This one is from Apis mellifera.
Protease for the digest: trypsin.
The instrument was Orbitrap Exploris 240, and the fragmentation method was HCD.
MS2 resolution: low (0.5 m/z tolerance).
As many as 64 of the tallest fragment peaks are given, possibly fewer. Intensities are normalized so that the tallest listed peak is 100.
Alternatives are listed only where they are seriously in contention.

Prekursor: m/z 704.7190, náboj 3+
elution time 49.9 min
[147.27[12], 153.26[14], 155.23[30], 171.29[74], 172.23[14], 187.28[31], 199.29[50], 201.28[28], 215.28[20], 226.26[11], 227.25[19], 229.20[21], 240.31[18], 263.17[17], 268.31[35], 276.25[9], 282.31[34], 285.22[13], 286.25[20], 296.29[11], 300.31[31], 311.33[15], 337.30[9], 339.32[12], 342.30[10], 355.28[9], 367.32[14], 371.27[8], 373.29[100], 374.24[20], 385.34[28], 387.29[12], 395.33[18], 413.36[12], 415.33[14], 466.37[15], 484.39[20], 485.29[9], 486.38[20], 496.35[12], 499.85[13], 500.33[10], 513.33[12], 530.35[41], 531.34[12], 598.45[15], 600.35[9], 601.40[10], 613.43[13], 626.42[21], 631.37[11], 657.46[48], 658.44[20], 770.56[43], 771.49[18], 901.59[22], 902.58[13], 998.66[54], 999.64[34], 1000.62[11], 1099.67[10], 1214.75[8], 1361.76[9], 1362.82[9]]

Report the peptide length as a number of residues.
It contains 20 residues.

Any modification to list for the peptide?
No modification to report.

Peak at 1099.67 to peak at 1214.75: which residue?
Delta = 115.08; match: aspartate (D) (residue mass 115.03).

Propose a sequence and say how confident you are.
{"VVTIAPGIFDTPMLGNLPEK": "high"}

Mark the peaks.
147.27 [y1]; 171.29 [a2]; 187.28 [y3++]; 199.29 [b2]; 276.25 [y2]; 282.31 [b3-H2O]; 300.31 [b3]; 355.28 [y3-H2O]; 373.29 [y3]; 374.24 [y3 M+1]; 385.34 [a4]; 395.33 [b4-H2O]; 413.36 [b4]; 466.37 [b5-H2O]; 484.39 [b5]; 485.29 [b5 M+1]; 486.38 [y4]; 499.85 [y9++]; 600.35 [y5]; 657.46 [y6]; 658.44 [y6 M+1]; 770.56 [y7]; 771.49 [y7 M+1]; 901.59 [y8]; 902.58 [y8 M+1]; 998.66 [y9]; 999.64 [y9 M+1]; 1099.67 [y10]; 1214.75 [y11]; 1361.76 [y12]; 1362.82 [y12 M+1]

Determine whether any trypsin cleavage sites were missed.
None.

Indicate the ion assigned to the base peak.
The identity of the m/z 373.29 peak is y3: the last 3 residues (PEK), charge 1+.

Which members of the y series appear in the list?
y1, y2, y3, y4, y5, y6, y7, y8, y9, y10, y11 and y12.